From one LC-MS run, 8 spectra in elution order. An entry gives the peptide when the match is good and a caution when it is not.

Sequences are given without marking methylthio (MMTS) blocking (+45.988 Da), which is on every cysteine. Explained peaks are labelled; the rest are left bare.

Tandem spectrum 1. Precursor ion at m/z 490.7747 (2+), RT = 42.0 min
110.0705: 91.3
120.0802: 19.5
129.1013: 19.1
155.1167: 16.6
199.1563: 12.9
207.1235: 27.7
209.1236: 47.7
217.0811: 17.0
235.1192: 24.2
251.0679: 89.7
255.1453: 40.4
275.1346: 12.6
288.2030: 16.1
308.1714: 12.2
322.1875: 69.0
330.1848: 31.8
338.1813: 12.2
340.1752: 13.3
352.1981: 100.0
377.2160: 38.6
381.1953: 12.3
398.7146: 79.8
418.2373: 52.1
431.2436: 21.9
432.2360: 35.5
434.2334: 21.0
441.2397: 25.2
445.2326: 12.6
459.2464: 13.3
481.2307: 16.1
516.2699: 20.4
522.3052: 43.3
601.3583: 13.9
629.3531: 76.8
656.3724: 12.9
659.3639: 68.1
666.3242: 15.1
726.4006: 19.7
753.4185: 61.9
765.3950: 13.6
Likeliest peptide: unknown
Precursor neutral mass: 979.535 Da

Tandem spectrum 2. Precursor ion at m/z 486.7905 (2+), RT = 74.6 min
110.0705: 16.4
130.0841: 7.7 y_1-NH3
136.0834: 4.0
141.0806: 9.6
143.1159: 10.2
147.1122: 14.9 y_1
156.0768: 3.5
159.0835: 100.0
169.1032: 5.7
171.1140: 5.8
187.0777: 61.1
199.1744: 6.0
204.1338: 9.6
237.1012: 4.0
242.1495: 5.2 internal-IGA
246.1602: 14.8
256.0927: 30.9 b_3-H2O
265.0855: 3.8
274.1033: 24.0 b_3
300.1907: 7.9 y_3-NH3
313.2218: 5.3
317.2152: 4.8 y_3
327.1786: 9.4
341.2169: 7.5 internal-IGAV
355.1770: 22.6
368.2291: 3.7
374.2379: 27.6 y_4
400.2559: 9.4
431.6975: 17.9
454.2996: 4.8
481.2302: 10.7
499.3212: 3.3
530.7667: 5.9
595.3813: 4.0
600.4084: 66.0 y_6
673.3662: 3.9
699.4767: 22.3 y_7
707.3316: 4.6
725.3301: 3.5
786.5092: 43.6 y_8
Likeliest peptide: DASVIIGAVK (highly likely)
Error: +1.3 ppm | Precursor neutral mass: 971.566 Da | Residues whose order the peaks leave open: D1-A2, A8-V9

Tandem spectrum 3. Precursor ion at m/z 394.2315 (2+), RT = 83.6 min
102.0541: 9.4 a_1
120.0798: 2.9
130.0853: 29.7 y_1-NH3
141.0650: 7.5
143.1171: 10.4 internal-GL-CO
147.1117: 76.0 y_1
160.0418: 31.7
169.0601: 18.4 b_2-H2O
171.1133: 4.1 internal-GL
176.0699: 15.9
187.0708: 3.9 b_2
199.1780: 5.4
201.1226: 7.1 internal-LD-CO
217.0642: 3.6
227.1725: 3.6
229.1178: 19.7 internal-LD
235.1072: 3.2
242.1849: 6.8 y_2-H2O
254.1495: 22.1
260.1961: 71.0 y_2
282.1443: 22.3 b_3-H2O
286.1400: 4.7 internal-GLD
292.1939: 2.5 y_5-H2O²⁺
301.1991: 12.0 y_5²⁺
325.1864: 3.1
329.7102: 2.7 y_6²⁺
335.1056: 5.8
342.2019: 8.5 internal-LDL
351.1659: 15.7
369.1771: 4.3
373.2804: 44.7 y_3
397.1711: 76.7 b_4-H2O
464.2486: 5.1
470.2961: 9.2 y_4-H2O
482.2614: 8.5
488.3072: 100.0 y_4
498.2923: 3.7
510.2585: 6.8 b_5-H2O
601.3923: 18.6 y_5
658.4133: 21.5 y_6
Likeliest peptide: EGLDLLK (highly likely)
Error: -0.3 ppm | Protein's organism: Heligmosomoides polygyrus | Precursor neutral mass: 786.448 Da | Residues whose order the peaks leave open: none

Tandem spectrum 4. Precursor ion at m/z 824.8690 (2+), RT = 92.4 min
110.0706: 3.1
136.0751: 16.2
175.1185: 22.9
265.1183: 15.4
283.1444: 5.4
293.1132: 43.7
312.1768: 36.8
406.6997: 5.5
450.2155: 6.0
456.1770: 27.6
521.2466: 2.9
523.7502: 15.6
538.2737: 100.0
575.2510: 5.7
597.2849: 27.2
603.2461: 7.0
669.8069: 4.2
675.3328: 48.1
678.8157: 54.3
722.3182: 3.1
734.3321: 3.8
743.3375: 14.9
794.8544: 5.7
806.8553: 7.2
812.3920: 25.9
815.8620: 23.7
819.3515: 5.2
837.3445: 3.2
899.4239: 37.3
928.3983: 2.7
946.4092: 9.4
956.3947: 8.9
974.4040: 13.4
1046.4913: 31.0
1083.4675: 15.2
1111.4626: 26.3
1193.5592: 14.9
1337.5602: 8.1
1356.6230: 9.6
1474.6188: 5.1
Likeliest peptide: no confident match
Precursor neutral mass: 1647.723 Da

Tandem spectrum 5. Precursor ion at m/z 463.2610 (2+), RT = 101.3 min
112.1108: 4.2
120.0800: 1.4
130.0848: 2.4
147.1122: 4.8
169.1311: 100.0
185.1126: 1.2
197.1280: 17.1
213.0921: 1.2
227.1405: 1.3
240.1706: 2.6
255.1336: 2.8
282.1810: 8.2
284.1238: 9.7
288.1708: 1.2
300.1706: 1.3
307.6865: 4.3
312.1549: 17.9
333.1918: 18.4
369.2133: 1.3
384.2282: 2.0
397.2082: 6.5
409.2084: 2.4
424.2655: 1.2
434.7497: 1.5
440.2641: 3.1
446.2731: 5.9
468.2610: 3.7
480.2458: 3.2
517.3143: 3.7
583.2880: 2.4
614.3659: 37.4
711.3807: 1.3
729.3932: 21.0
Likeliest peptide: none found
Precursor neutral mass: 924.507 Da

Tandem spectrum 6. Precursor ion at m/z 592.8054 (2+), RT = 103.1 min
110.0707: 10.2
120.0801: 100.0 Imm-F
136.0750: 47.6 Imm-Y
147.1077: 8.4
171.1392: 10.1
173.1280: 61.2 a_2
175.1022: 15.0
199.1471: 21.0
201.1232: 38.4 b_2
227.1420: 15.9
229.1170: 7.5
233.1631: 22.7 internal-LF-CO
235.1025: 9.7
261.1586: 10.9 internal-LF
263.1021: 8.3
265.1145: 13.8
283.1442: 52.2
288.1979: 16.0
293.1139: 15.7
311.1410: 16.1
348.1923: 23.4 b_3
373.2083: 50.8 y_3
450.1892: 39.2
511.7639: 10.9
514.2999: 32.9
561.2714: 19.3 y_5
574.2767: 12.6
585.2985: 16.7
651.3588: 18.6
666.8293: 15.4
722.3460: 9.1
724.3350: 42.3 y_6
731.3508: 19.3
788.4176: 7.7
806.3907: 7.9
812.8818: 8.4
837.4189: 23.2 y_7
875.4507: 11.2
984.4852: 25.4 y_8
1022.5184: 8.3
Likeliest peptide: SLFLYGMPEK (highly likely)
Error: +1.3 ppm | Protein's organism: Heligmosomoides polygyrus | Precursor neutral mass: 1183.596 Da | Residues whose order the peaks leave open: S1-L2, G6-M7, P8-K10
Further peaks fit a co-eluting peptide: FYEYFFSHHPELR (3+), giving 311.1410 is b_2, 514.2999 is y_4, 651.3588 is y_5, 788.4176 is y_6, 875.4507 is y_7, 1022.5184 is y_8

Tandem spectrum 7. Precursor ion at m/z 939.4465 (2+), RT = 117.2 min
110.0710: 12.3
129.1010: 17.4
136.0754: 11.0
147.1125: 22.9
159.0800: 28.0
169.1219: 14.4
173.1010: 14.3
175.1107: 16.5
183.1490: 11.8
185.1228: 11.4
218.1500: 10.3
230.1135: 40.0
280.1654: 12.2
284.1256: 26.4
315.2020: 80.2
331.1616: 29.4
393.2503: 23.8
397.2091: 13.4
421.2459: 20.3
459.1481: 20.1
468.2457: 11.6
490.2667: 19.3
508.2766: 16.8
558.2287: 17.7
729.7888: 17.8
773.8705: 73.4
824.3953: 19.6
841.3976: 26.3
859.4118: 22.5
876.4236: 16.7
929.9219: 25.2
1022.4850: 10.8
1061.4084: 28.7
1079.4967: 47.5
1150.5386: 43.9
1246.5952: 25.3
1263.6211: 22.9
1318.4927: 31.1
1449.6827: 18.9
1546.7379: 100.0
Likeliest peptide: no reliable match
Precursor neutral mass: 1876.878 Da

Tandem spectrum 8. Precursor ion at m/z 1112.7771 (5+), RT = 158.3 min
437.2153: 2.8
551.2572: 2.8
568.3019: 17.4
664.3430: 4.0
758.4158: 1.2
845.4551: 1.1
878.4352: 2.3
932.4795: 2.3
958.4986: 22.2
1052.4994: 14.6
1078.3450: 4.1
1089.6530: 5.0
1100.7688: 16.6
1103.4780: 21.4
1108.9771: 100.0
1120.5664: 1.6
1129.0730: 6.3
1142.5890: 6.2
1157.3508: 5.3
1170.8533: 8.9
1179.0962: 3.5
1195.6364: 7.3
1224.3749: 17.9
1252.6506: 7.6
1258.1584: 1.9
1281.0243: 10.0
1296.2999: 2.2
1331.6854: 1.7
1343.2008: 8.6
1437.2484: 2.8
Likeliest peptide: no peptide assigned
Precursor neutral mass: 5558.849 Da

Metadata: The sample was prepared from Heligmosomoides polygyrus bakeri. Sample details: material: excretory-secretory products; time: L4 stage (6 days post infection). Proteins were subjected to digestion with trypsin. Instrument of acquisition: LTQ Orbitrap Elite.